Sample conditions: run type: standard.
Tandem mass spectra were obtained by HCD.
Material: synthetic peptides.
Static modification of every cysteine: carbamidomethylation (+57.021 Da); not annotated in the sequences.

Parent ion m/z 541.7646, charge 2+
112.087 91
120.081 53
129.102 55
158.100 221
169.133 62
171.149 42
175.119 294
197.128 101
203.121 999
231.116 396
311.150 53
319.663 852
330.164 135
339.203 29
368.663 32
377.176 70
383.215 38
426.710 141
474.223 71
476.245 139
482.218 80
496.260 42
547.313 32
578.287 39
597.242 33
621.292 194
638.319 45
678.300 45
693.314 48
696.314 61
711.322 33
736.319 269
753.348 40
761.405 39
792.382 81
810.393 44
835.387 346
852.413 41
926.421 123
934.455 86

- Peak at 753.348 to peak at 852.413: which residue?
  A residue mass of 99.068, that of valine (V), matches the observed gap of 99.065.

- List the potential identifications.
  1) MVVDFCRR (confidence 99%)

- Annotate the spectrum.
  - 175.119: y1
- 638.319: y4
- 319.663: y4^2
- 753.348: y5
- 377.176: y5^2
- 852.413: y6
- 426.710: y6^2
- 476.245: y7^2
- 231.116: b2
- 474.223: y3-NH3
- 621.292: y4-NH3
- 311.150: y4-NH3^2
- 736.319: y5-NH3
- 368.663: y5-NH3^2
- 835.387: y6-NH3
- 934.455: y7-NH3
- 203.121: a2
- 112.087: imm(R-NH3)
- 120.081: imm(F)

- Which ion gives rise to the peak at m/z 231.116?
  m/z: 231.116 | Ion: b2 | Description: the first 2 residues (MV), charge 1+

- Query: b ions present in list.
  b2.